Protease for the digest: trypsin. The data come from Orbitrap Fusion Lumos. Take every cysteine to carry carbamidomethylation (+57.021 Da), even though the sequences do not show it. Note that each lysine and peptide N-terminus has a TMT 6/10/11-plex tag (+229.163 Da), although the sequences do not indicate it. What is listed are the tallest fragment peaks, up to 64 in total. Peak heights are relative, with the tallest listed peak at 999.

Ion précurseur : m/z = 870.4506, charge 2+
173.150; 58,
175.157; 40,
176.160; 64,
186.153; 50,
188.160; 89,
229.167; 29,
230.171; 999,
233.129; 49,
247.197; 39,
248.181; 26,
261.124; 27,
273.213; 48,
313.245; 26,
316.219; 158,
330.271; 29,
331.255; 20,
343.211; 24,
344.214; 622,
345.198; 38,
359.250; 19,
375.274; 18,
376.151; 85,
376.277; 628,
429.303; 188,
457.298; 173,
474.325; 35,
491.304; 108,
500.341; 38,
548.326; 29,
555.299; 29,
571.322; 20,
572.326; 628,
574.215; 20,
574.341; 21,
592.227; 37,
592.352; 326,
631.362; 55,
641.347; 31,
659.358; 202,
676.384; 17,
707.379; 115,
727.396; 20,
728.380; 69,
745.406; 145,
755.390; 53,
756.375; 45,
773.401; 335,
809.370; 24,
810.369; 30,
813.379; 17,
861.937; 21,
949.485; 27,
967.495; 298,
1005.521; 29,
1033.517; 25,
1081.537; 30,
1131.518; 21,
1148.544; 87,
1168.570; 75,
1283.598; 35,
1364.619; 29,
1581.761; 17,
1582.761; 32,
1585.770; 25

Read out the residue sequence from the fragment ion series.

The precursor ion at m/z 870.4506 carries charge 2+, so its neutral mass is 1738.887 Da.

Take water plus a proton (19.018) as the start and read the y series from the C-terminus:
y1 376.277: +357.259 = K(+229.16)
y2 491.304: +115.027 = D
y3 592.352: +101.048 = T
y4 707.379: +115.027 = D
y6 967.495: +260.116 = a gap that fits L/I + M(+15.99), or P + Y (order open)
y7 1081.537: +114.042 = N
y8 1168.570: +87.033 = S
y9 1283.598: +115.028 = D
Taking the last y ion from MH+ leaves 456.30 = a gap that fits A + R, or L/I + N, or Q + V, after taking off the terminal +229.16 (order open)

Stepping through the b ions from the N-terminus, beginning from a proton (1.007):
b1 344.214: +343.207 = N with the terminal +229.16
b2 457.298: +113.084 = L/I
b3 572.326: +115.028 = D
b4 659.358: +87.032 = S
b5 773.401: +114.043 = N
b7 1033.517: +260.116 = a gap that fits L/I + M(+15.99), or P + Y (order open)
b8 1148.544: +115.027 = D
b10 1364.619: +216.075 = a gap that fits D + T, or E + S (order open)
Taking water and the last b ion from MH+ leaves 357.26 = K(+229.16)

Reading, N- to C-terminus: NLDSN<260.116>DTDK (unresolved stretches are given as masses). Mass does not tell L from I, so L stands for either.

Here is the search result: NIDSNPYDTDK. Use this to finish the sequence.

PY weighs 260.116, for the gap of 260.116.
Total: 1738.878 Da calculated, 1738.887 Da from the precursor.

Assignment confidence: 0.99
Annotation:
mz,ion
230.171,cleaved tag
233.129,internal-PY-CO
261.124,internal-PY
316.219,a1
344.214,b1
359.250,y1-NH3
376.151,internal-PYD
376.277,y1
429.303,a2
457.298,b2
491.304,y2
555.299,b3-NH3
572.326,b3
574.341,y3-H2O
592.227,internal-PYDTD
592.352,y3
631.362,a4
641.347,b4-H2O
659.358,b4
707.379,y4
745.406,a5
755.390,b5-H2O
756.375,b5-NH3
773.401,b5
861.937,parent-NH3²⁺
949.485,y6-H2O
967.495,y6
1005.521,a7
1033.517,b7
1081.537,y7
1131.518,b8-NH3
1148.544,b8
1168.570,y8
1283.598,y9
1364.619,b10